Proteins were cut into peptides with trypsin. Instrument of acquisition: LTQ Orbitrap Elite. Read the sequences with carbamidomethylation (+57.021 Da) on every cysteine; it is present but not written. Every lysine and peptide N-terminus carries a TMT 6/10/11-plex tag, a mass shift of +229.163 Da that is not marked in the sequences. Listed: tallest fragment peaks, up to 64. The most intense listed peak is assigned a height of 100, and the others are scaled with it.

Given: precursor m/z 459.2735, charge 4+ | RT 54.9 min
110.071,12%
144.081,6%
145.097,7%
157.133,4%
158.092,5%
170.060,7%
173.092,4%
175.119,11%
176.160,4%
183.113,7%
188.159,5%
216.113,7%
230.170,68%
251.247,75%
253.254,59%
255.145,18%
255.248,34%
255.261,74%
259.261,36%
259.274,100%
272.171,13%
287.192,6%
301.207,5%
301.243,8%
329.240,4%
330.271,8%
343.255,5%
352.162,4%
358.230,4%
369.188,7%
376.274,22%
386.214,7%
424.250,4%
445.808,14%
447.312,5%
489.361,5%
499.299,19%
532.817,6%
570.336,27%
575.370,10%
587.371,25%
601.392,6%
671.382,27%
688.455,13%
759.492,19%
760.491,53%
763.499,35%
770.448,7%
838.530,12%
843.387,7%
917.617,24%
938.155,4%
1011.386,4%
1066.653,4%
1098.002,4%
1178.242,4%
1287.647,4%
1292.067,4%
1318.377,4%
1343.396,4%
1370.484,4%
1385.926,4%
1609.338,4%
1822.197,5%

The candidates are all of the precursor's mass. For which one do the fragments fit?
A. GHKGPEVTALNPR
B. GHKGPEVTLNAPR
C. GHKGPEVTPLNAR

A, peptide GHKGPEVTALNPR. For the b and y ions, the match counts are 11 for A, 9 for B and 8 for C.

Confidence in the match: high, 99%
Ion assignments:
  175.119 y1
  272.171 y2
  386.214 y3
  499.299 y4
  570.336 y5
  671.382 y6
  770.448 y7
  287.192 b1
  424.250 b2
  838.530 b4
  532.817 b6++
  158.092 y1-NH3
  255.145 y2-NH3
  369.188 y3-NH3
  763.499 b3-H2O
  110.071 immonium H
  230.170 intact tag